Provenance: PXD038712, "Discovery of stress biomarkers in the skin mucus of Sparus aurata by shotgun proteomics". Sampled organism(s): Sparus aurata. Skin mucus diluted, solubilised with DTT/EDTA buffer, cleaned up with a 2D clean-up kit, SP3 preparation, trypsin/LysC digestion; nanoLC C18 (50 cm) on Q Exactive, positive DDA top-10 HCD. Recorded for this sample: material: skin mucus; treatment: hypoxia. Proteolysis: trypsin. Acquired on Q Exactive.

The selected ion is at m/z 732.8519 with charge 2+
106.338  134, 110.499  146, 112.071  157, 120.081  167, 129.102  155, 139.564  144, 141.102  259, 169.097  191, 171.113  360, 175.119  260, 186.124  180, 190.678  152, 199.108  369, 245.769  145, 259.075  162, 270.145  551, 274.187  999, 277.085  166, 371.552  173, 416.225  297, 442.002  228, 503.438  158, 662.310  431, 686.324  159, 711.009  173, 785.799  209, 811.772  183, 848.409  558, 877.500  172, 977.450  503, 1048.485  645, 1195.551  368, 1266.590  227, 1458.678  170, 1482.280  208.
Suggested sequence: TPAFAESVSEGDVR
Certainty: high, 99%
Chemical formula: C62H97N17O24; Precursor error: +0.0 ppm; Matched intensity: 62%; Protein: Dihydrolipoyllysine-residue succinyltransferase component of 2-oxoglutarate dehydrogenase complex, mitochondrial (DLST, A0A671V2Q1); Residues: 77-90; Neutral mass: 1463.689 Da
Peaks accounted for:
120.081 immonium F
141.102 PA-CO internal
169.097 PA internal
171.113 a2
175.119 y1
199.108 b2
270.145 b3
274.187 y2
662.310 y6
848.409 y8
977.450 y9
1048.485 y10
1195.551 y11
1266.590 y12